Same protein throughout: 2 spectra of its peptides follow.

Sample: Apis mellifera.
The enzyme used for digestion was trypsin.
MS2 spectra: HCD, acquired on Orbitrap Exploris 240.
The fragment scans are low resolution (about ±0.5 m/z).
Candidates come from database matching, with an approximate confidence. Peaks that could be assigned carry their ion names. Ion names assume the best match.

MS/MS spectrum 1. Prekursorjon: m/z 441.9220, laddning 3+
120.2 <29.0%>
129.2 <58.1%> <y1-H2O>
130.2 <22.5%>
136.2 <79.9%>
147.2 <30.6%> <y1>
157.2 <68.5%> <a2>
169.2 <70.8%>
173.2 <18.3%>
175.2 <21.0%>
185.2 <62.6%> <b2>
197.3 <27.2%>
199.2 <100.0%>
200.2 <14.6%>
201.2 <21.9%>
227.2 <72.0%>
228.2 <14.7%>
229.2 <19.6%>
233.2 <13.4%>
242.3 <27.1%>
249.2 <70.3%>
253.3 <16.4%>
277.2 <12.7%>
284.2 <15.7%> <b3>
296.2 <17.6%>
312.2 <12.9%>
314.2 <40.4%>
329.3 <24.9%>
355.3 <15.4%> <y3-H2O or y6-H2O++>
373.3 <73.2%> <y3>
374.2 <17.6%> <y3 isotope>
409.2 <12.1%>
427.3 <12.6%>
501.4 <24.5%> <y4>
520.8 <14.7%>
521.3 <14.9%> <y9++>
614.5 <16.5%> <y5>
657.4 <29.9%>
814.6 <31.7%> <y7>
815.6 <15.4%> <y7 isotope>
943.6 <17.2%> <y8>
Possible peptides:
1) SPVPESILKPEK (firm, 99%)

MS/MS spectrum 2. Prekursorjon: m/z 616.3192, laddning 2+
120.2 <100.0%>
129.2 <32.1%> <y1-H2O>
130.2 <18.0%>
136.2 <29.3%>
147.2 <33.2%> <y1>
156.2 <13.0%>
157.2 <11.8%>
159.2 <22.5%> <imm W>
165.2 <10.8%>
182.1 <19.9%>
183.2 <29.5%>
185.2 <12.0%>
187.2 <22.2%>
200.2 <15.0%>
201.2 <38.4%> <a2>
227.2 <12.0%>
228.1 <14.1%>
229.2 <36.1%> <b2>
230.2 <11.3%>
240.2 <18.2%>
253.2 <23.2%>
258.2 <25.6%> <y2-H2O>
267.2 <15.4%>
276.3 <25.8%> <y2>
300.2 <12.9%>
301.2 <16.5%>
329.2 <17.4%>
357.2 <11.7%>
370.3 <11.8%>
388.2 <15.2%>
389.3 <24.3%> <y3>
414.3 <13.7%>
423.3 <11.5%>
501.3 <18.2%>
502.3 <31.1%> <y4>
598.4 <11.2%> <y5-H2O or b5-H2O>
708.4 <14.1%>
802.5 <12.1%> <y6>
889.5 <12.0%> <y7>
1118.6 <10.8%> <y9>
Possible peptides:
1) IDNSWNIIEK (firm, 99%)

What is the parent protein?
Reticulon-like protein (102656074, A0A7M7LMQ9).

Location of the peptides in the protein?
IDNSWNIIEK (152-161), SPVPESILKPEK (162-173).

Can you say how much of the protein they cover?
Out of 445 residues, 22; that is 5%.